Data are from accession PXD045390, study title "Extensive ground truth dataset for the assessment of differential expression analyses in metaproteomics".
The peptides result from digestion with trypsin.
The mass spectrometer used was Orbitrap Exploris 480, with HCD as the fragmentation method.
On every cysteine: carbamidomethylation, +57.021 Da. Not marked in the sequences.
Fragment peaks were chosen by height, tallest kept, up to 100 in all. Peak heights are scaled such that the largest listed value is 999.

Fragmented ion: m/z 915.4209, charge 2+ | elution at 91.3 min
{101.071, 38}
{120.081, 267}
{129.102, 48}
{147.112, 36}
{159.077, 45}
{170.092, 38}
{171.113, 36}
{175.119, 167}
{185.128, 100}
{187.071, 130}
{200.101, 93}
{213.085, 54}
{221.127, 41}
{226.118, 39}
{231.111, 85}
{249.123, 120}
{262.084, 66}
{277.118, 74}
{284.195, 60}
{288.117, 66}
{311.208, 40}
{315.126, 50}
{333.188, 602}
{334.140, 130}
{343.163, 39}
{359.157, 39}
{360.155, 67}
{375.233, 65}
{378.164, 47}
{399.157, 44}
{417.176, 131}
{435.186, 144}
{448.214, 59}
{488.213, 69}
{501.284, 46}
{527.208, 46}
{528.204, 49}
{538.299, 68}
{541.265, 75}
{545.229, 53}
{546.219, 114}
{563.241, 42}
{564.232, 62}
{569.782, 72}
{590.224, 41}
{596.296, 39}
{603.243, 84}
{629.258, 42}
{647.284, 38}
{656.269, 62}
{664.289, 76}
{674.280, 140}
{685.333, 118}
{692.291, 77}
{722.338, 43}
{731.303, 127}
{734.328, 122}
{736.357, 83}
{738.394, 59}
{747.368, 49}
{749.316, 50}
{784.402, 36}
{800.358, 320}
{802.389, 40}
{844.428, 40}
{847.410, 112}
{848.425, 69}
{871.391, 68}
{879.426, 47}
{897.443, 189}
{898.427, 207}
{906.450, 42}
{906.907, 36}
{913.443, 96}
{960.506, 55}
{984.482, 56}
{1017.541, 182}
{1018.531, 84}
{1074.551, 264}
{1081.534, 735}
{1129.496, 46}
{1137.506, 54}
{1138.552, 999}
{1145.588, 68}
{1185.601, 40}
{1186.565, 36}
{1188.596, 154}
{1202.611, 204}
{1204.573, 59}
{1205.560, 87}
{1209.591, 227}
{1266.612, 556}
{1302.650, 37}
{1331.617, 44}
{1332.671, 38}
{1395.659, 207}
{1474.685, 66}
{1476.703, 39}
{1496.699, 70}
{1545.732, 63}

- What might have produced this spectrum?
  GEFTEGAGPAIDM[+15.9949]YSIR
Estimated probability: 0.99

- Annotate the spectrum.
    175.12 y1
  375.23 y3
  538.30 y4
  685.33 y5
  800.36 y6
  913.44 y7
  984.48 y8
  1081.53 y9
  541.27 y9²⁺
  1138.55 y10
  569.78 y10²⁺
  1209.59 y11
  1266.61 y12
  1395.66 y13
  1496.70 y14
  187.07 b2
  334.14 b3
  435.19 b4
  564.23 b5
  692.29 b7
  749.32 b8
  736.36 y6-CH4SO
  1017.54 y9-CH4SO
  1074.55 y10-CH4SO
  1145.59 y11-CH4SO
  596.30 y11-H2O²⁺
  1202.61 y12-CH4SO
  417.18 b4-H2O
  546.22 b5-H2O
  603.24 b6-H2O
  674.28 b7-H2O
  731.30 b8-H2O
  159.08 a2
  664.29 a7
  906.91 precursor-NH3²⁺
  185.13 internal-AI
  221.13 internal-FT-CO
  226.12 internal-AGP
  231.11 internal-FT-H2O
  249.12 internal-FT
  277.12 internal-EF
  288.12 internal-TEG
  359.16 internal-TEGA
  360.16 internal-EFT-H2O
  378.16 internal-EFT
  120.08 imm(F)

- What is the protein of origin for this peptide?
  methylmalonate-semialdehyde dehydrogenase (CoA acylating) (iolA, Q1ML83, Rhizobium johnstonii), residues 121 to 137; number of other genes with the same peptide: 15.

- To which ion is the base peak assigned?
  Peak m/z 1138.552 -> y10: the last 10 residues (GPAIDMYSIR), charge 1+.

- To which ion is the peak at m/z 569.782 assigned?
  You are looking at y10²⁺ at m/z 569.782, which corresponds to the last 10 residues (GPAIDMYSIR), charge 2+.